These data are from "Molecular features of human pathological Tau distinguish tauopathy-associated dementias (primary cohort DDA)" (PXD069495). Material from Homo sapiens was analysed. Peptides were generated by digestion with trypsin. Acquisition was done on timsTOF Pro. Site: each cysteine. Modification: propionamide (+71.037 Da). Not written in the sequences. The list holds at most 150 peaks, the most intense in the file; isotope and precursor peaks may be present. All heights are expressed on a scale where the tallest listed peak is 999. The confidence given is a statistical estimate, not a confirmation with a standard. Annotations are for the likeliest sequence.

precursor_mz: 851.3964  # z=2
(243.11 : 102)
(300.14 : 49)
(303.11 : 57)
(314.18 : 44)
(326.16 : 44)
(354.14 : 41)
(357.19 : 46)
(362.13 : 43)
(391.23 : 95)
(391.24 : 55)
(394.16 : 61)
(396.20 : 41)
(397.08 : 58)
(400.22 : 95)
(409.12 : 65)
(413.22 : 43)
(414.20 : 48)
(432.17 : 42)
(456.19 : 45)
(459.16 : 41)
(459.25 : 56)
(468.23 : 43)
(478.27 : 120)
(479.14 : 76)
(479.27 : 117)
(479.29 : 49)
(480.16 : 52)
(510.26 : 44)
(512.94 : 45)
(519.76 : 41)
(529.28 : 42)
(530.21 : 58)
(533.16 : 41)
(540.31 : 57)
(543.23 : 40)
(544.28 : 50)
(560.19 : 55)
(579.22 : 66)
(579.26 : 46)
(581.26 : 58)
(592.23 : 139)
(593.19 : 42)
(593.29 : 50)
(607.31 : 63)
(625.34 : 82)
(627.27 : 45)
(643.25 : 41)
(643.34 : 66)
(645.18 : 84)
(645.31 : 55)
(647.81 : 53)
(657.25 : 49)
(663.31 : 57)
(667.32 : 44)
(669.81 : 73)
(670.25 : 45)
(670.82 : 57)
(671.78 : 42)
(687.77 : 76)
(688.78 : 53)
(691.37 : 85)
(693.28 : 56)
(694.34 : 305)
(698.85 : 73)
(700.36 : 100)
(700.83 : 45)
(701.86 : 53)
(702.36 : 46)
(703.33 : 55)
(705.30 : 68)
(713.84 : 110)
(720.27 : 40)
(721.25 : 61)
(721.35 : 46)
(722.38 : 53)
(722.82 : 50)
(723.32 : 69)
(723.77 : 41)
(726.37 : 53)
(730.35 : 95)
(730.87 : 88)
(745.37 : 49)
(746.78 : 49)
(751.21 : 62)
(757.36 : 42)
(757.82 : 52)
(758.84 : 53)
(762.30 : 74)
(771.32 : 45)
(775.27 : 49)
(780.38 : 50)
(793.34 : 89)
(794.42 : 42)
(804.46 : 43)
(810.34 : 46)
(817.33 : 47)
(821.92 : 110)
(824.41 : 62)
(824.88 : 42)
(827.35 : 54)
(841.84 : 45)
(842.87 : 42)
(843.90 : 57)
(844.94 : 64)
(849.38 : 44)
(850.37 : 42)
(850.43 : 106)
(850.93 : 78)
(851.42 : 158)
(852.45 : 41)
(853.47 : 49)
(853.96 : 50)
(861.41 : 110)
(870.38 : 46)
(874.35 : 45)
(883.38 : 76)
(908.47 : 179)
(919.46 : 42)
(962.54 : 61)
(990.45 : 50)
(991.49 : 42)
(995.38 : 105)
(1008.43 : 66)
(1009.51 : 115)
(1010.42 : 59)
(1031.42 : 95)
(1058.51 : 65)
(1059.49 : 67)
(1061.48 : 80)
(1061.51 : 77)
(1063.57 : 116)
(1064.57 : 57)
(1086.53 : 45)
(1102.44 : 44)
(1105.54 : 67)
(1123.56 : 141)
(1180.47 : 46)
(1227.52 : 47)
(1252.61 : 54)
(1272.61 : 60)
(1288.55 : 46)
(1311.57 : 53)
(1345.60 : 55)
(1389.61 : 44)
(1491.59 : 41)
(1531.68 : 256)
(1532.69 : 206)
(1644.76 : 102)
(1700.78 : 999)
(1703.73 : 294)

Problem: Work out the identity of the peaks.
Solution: 694.34 y6, 1531.68 y13, 1532.69 y13 iso1, 908.47 y8, 1123.56 y10, 478.27 y4, 1009.51 y9, 1644.76 y14, 391.23 y3, 723.32 y12++ iso1, 1105.54 y10-H2O, 579.22 b5, 1008.43 b9, 607.31 y5, 693.28 b6, 1252.61 y11-H2O, 1311.57 b12, 757.82 y13-NH3++, 722.82 y12++, 990.45 b9-H2O, 991.49 y9-H2O, 842.87 parent-NH3++

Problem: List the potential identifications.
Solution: GISCM[Oxidation]NTTLSESPFK
Est. probability: 99%